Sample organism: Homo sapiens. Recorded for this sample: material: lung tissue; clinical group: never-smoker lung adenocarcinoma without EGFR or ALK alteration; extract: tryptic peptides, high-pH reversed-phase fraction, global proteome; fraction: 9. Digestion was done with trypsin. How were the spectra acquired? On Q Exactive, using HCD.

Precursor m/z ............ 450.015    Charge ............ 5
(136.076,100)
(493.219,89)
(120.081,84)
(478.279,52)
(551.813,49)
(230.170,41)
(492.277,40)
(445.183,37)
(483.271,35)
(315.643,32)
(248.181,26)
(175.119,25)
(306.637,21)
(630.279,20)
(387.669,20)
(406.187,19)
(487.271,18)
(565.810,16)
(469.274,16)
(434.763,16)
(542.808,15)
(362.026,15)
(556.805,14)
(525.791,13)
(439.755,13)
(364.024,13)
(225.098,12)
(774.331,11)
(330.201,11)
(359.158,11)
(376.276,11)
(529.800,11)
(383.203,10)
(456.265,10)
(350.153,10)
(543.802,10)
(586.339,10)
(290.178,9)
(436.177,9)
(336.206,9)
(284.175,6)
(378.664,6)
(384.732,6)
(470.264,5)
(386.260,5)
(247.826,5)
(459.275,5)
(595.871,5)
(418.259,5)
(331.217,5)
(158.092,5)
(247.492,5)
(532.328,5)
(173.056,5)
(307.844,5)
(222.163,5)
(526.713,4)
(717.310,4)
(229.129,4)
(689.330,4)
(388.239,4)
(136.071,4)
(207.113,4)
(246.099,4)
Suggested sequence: [TMT6plex]-TTM[Oxidation]RPQSFYDGSHSC[Carbamidomethyl]AR - 0.90
Modified residues: a TMT 6/10/11-plex tag on the N-terminus, oxidation on M3 and carbamidomethylation on C15; Formula: C90[13C]4H145N28[15N]O31S2; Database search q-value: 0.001; Species: Homo sapiens; Precursor neutral mass: 2245.039 Da; Stretches of unproven order: T2-F8, C15-A16
Assigned peaks:
ion	m/z
immonium Y	136.076
y4	493.219
immonium F	120.081
whole tag	230.170
y8^2+	445.183
y5^2+	315.643
y1	175.119
y5-18^2+	306.637
y5	630.279
y7^2+	387.669
y3	406.187
int(SH)	225.098
y7	774.331
y6^2+	359.158
y6-18^2+	350.153
y8-18^2+	436.177
y7-18^2+	378.664
b1	331.217
y1-17	158.092
int(DG)	173.056
y9^2+	526.713
y6	717.310
y2-17	229.129